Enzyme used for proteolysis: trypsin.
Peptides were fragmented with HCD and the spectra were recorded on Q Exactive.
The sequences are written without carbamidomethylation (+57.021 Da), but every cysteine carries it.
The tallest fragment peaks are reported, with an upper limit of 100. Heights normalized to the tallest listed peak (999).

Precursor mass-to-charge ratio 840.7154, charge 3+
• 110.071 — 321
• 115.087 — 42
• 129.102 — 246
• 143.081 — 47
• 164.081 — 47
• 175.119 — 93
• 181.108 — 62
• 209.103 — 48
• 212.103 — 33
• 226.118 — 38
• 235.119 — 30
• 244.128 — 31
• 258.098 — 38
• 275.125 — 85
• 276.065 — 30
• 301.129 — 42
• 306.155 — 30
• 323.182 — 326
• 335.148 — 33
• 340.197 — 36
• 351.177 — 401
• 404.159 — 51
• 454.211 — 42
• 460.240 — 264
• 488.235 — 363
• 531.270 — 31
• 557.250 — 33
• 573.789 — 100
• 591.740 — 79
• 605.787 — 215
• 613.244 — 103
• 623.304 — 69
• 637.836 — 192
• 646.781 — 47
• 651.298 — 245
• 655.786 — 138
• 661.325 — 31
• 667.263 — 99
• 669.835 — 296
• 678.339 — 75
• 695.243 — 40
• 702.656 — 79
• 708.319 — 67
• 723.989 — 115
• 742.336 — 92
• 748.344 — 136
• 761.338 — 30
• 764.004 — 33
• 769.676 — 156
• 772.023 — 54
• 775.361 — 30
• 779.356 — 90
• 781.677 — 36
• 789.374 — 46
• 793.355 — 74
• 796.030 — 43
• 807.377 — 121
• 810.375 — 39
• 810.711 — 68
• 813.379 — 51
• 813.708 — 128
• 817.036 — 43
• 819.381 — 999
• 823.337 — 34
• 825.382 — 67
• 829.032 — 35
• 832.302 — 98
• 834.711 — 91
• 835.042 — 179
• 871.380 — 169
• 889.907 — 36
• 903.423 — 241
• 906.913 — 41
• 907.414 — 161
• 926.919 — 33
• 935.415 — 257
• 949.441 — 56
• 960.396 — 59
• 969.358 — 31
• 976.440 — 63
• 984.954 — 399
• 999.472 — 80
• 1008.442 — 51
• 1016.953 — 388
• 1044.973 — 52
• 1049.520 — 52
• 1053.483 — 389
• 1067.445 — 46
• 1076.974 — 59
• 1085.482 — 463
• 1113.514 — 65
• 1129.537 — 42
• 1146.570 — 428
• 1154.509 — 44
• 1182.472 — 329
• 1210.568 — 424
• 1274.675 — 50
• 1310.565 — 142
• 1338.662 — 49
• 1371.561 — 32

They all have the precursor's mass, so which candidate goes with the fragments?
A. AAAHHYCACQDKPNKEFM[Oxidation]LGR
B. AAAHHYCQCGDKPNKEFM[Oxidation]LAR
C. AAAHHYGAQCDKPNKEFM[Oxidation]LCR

The answer is C. b and y ion matches: 8 for A, 8 for B and 30 for C.

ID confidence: very high, 99%
Peaks accounted for: immonium H 110.07 | a2 115.09 | b2 143.08 | y1 175.12 | internal-AH-CO 181.11 | internal-AH 209.10 | internal-PN 212.10 | internal-DK 244.13 | internal-HH 275.13 | internal-CD 276.07 | internal-HY 301.13 | a4 323.18 | y2 335.15 | internal-KPN 340.20 | b4 351.18 | internal-CDK 404.16 | b9^2 454.21 | a5 460.24 | b5 488.24 | y4-CH4SO 531.27 | y9-CH4SO^2 573.79 | b11^2 591.74 | y9^2 605.79 | a6 623.30 | y10-CH4SO^2 637.84 | b12-H2O^2 646.78 | b6 651.30 | b12^2 655.79 | y10-NH3^2 661.33 | y10^2 669.84 | y5-CH4SO 678.34 | b7 708.32 | y5 742.34 | b14^2 761.34 | y18^3 769.68 | b8 779.36 | y19^3 793.36 | y6-CH4SO 807.38 | y20^3 817.04 | parent-CH4SO^3 819.38 | b15^2 825.38 | parent-H2O^3 834.71 | parent-NH3^3 835.04 | y6 871.38 | b16^2 889.91 | y15-CH4SO^2 903.42 | y14^2 906.91 | b9 907.41 | y15^2 935.42 | y16-CH4SO^2 984.95 | y7 999.47 | y16-NH3^2 1008.44 | y16^2 1016.95 | y8-CH4SO 1049.52 | y17-CH4SO^2 1053.48 | b10 1067.45 | y17-NH3^2 1076.97 | y17^2 1085.48 | y8 1113.51 | y9-CH4SO 1146.57 | b11 1182.47 | y9 1210.57 | b12 1310.57 | y10 1338.66